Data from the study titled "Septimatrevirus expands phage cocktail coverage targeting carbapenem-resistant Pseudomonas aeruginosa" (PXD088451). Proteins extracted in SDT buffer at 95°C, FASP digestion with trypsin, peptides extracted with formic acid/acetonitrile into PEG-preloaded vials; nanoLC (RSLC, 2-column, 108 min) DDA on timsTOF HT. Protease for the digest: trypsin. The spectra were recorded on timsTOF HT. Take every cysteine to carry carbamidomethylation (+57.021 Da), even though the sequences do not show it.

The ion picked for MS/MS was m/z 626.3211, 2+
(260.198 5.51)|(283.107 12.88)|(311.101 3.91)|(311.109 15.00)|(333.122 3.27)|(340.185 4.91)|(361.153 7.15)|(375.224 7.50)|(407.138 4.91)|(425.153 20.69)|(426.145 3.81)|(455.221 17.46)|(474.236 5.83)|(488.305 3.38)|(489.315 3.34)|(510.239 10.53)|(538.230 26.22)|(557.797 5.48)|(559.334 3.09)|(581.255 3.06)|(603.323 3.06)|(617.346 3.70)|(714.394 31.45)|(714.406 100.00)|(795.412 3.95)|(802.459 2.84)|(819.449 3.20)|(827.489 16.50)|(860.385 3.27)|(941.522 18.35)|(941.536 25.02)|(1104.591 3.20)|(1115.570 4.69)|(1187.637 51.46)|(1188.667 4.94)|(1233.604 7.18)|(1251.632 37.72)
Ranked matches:
1) M[+15.9949]YNIPELDIK, 99%
Calculated mass: 1250.6217 Da
Error: +4.8 ppm
Backbone bonds with an ion: 8 of 9
Interpreted peaks: 260.198 (y2), 283.107 (a2), 311.109 (b2), 340.185 (int(IPE)), 361.153 (b3-CH4SO), 375.224 (y3), 407.138 (b3-H2O), 425.153 (b3), 474.236 (b4-CH4SO), 488.305 (y4), 510.239 (a4), 538.230 (b4), 617.346 (y5), 714.406 (y6), 827.489 (y7), 860.385 (b7-NH3), 941.536 (y8), 1104.591 (y9), 1251.632 (parent)